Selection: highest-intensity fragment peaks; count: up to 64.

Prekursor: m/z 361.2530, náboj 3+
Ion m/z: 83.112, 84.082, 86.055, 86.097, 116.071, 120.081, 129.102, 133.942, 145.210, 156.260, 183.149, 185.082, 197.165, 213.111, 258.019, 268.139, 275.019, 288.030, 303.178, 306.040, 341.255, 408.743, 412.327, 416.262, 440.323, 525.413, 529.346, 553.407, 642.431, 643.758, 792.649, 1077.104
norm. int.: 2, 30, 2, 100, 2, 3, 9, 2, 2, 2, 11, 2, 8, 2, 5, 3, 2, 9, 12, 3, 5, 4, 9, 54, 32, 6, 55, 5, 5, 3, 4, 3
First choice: KIVVLLQRL (0.99)
Modifications: none; Elemental formula: C51H96N14O11; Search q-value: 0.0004; Protein: Proteasome activator complex subunit 1 (PSME1, Q06323); Organism: Homo sapiens; Residues the ladder does not order: K1-V3, Q7-L9
Matched peaks: 84.082: Imm-K-NH3; 86.097: Imm-L/I; 341.255: b3; 412.327: a4; 416.262: y3; 440.323: b4; 525.413: a5; 529.346: y4; 553.407: b5; 642.431: y5

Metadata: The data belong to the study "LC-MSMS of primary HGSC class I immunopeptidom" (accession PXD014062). Species sampled: Homo sapiens. Conditions of this sample: material: ovarian tumor tissue; clinical group: high-grade serous ovarian carcinoma; extract: MHC class I immunoprecipitated peptides (W6/32). No protease was added before measurement. Spectra from Q Exactive HF.